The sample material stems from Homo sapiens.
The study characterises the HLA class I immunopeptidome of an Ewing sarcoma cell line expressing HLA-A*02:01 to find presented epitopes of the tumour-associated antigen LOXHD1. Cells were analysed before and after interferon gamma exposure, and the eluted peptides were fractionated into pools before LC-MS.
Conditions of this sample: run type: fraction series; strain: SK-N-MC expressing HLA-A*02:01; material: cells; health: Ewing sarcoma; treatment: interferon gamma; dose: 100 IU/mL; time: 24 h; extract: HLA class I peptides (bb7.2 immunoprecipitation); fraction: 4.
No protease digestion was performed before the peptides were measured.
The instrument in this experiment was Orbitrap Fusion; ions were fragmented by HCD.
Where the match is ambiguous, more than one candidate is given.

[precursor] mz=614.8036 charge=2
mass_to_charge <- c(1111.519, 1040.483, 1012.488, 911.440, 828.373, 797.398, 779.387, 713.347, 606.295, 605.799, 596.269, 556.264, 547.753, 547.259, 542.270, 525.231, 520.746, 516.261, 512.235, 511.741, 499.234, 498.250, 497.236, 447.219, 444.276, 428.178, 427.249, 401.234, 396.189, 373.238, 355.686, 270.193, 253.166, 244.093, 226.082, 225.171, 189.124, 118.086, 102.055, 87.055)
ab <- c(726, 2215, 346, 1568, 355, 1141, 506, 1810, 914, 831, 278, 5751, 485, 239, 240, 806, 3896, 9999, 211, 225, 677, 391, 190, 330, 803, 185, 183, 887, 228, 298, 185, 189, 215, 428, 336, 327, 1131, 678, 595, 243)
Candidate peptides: {"RLMDPPSNEAV": "99%"}
PTMs: none; Chemical formula: C51H85N15O18S; Precursor error: +0.7 ppm; Cleavages seen: 8 of 10; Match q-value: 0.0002; Protein match: ATP-dependent DNA/RNA helicase DHX36 (DHX36, Q9H2U1); Measured neutral mass: 1227.593 Da
Fragment matches:
imm(N) 87.06
imm(E) 102.06
y1 118.09
y2 189.12
NE-H2O internal 226.08
NE internal 244.09
b2-NH3 253.17
b2 270.19
b6++ 355.69
a3 373.24
PPSN internal 396.19
b3 401.23
PSNE internal 428.18
b8-H2O++ 447.22
b4-H2O 498.25
b4-NH3 499.23
b9-H2O++ 511.74
b9-NH3++ 512.24
b4 516.26
b9++ 520.75
PPSNE internal 525.23
b10-H2O++ 547.26
b10-NH3++ 547.75
b10++ 556.26
PPSNEA internal 596.27
precursor-H2O++ 605.80
precursor-NH3++ 606.30
y7 713.35
b7-H2O 779.39
b7 797.40
y8 828.37
b8 911.44
a9 1012.49
b9 1040.48
b10 1111.52